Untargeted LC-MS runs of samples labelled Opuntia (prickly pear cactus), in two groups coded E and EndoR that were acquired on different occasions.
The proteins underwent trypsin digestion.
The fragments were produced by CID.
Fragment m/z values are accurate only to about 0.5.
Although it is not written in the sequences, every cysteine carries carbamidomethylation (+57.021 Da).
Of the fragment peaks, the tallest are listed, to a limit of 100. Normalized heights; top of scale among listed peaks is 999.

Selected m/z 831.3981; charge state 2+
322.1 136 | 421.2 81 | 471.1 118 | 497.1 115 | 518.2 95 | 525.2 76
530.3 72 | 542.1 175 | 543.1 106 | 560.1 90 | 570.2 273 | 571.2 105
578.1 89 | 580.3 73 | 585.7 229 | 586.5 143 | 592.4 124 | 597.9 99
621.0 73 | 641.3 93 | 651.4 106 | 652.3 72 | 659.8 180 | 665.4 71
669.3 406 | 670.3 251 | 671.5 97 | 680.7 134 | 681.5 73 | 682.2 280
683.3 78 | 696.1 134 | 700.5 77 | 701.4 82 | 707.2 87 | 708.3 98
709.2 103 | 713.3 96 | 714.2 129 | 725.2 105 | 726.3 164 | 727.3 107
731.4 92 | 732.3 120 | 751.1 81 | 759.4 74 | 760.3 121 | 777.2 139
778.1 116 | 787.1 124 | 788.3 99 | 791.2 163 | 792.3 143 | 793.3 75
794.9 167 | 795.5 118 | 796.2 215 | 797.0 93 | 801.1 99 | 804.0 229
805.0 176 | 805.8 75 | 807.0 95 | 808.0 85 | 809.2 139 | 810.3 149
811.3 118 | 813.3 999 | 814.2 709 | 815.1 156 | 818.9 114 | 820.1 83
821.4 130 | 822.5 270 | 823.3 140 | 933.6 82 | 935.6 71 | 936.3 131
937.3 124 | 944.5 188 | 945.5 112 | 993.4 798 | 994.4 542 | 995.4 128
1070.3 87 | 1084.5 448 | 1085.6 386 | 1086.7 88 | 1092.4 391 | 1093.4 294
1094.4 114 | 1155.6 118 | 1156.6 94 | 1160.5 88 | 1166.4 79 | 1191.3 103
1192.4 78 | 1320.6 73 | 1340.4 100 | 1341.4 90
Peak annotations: 322.1 is y2; 421.2 is y3; 592.4 is y5; 707.2 is y6; 821.4 is y7; 936.3 is y8; 993.4 is y9; 497.1 is y9^2; 1092.4 is y10; 1320.6 is y12; 760.3 is y15^2; 471.1 is b6; 570.2 is b7; 669.3 is b8; 726.3 is b9; 1340.4 is b15; 518.2 is y4-NH3; 708.3 is b9-H2O; 542.1 is a7; 822.5 is p-H2O^2; 571.2 is b7 M+1; 994.4 is y9 M+1; 1093.4 is y10 M+1; 1341.4 is b15 M+1
Top hit: AAGAAEVVGDNDGNVFR
Est. probability: 0.99
Mods: none
Chemical formula: C69H108N22O26
Theoretical neutral mass: 1660.7805 Da
Backbone bonds with an ion: 11 of 16
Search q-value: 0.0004
Measured neutral mass: 1660.782 Da